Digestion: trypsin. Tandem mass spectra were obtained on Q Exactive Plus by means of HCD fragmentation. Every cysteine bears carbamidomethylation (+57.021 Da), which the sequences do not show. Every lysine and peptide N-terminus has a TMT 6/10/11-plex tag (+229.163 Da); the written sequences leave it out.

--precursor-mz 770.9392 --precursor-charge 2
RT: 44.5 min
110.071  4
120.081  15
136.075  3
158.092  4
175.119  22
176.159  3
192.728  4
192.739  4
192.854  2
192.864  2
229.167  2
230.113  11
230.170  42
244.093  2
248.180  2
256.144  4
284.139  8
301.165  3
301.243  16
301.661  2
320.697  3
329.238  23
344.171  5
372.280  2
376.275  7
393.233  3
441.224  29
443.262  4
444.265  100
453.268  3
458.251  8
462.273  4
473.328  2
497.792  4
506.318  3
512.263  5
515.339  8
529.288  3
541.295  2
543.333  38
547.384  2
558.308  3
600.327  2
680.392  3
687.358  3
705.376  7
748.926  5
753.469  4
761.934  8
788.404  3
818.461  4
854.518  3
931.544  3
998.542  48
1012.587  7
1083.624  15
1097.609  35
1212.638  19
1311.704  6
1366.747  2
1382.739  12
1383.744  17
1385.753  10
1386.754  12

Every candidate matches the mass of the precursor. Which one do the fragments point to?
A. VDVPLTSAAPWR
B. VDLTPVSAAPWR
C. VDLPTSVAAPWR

(A)
Series b and y, matched ions: 17 for A, 13 for B and 11 for C.

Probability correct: 0.99
Peaks accounted for:
mz,ion
158.092,y1-NH3
175.119,y1
230.113,internal SAA
230.170,cleaved tag
256.144,internal PW-CO
284.139,internal PW
301.243,a1
329.238,b1
344.171,y2-NH3
441.224,y3-NH3
444.265,b2
458.251,y3
512.263,y4-NH3
515.339,a3
529.288,y4
541.295,internal PLTSAA
543.333,b3
600.327,y5
687.358,y6
753.469,b5
761.934,parent-H2O(2+)
788.404,y7
854.518,b6
998.542,y9
1012.587,b8
1083.624,b9
1097.609,y10
1212.638,y11
1366.747,b11